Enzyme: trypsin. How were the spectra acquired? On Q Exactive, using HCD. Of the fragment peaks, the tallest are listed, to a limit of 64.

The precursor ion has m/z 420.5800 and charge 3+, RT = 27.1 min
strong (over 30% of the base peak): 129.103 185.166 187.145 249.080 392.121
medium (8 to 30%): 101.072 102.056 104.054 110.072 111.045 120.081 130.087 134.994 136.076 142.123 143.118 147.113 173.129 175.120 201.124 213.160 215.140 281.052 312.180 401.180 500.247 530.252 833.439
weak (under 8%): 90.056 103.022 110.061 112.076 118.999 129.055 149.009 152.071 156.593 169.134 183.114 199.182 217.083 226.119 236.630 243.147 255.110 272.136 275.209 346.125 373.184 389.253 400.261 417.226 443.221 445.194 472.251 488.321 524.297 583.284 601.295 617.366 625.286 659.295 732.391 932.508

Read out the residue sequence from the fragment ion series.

The precursor at m/z 420.5800, charge 3+, has a neutral mass of 1258.718 Da.

With water plus a proton (19.018) as the starting point, the y ladder from the C-terminus reads:
y1 147.113: +128.095 = K
y2 275.209: +128.096 = K
y3 389.253: +114.044 = N
y4 488.321: +99.068 = V
y5 617.366: +129.045 = E
y6 732.391: +115.025 = D
y7 833.439: +101.048 = T
y8 932.508: +99.069 = V
Beyond the last y ion, up to the whole peptide (MH+): 327.22 = a gap, left open

Reading, N- to C-terminus: [327.22 Da]VTDEVNKK (unresolved stretches are given as masses).

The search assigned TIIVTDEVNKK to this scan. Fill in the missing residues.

The gap of 327.22 is TII, calculated 327.216.
The whole peptide comes to 1258.713 Da, against 1258.718 measured.

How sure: near certain
Peaks accounted for:
ion	m/z
imm. E	102.056
y1-H2O	129.103
y1-NH3	130.087
y1	147.113
a2	187.145
b2	215.140
y2	275.209
internal-TDE	346.125
y3	389.253
y7 2+	417.226
internal-VTDE	445.194
y4	488.321
y5	617.366
y6	732.391
y7	833.439
y8	932.508